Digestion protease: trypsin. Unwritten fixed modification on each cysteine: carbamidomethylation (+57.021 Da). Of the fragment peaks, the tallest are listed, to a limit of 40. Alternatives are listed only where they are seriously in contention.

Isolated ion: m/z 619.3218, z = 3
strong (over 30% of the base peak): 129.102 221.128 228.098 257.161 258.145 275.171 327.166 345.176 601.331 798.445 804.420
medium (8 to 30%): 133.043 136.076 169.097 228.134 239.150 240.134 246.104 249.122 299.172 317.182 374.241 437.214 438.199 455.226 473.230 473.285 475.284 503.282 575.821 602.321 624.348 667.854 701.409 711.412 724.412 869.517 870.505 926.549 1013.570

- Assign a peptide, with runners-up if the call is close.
  TFCISPHSKPLDGQLR
Assignment confidence: 99%

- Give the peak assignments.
  - 133.043: immonium C(cam)
- 221.128: a2
- 249.122: b2
- 299.172: internal-GQL
- 473.285: y4
- 575.821: y10++
- 624.348: y11++
- 667.854: y12++
- 724.412: y13++
- 798.445: y7
- 804.420: y14++
- 926.549: y8
- 1013.570: y9

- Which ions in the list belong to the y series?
  y4, y7, y8, y9, y10, y11, y12, y13 and y14.

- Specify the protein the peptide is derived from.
  DAGKc domain-containing protein (SMACR_01011, A0A8S8ZV22), residues 610 to 625.

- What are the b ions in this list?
  b2.